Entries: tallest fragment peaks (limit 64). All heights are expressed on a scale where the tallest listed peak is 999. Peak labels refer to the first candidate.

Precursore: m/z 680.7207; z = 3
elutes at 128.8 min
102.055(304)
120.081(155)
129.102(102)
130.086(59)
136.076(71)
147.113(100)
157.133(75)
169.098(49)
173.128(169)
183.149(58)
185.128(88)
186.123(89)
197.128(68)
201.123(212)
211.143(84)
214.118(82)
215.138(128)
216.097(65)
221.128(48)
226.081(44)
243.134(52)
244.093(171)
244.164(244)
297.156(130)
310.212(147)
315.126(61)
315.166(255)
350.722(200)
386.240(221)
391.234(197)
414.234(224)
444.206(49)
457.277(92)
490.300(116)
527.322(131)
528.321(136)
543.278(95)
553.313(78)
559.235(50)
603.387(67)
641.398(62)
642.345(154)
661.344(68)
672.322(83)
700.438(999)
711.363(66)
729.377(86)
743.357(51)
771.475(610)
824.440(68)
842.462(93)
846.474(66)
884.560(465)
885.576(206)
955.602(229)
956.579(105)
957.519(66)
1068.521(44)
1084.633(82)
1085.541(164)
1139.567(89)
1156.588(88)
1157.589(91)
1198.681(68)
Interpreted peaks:
y1	147.113
y2	244.164
y3	391.234
y4	490.300
y5	603.387
y6	700.438
y6^2+	350.722
y7	771.475
y7^2+	386.240
y8	884.560
y9	955.602
y10	1084.633
y11	1198.681
b2	201.123
b3	315.166
b4	414.234
b5	527.322
b6	642.345
b7	729.377
b8	842.462
b10	1085.541
b11	1156.588
y1-H2O	129.102
y1-NH3	130.086
b3-H2O	297.156
b7-H2O	711.363
b8-H2O	824.440
b10-NH3	1068.521
b11-NH3	1139.567
a2	173.128
int. AL-CO	157.133
int. AP	169.098
int. PL-CO	183.149
int. AL	185.128
int. NV-CO	186.123
int. PL	211.143
int. NV	214.118
int. TN	216.097
int. NE-H2O	226.081
int. NE	244.093
int. PLV	310.212
int. SLNE	444.206
int. PLVF	457.277
imm(E)	102.055
imm(F)	120.081
b11 iso1	1157.589
Leading candidate: VTNVLDSLNEALAPLVFPK
Confidence in the match: 99%
Lower-ranked matches: none in contention
Elemental formula: C94H154N22O28 | Precursor error: +4.9 ppm | Intensity explained: 83% | Bond coverage: 17 of 18 | Stretches of unproven order: V1-T2

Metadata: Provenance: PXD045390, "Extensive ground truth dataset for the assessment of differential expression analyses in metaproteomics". The proteins were cleaved with trypsin. Fragmentation was carried out by HCD, with Orbitrap Exploris 480 as the instrument.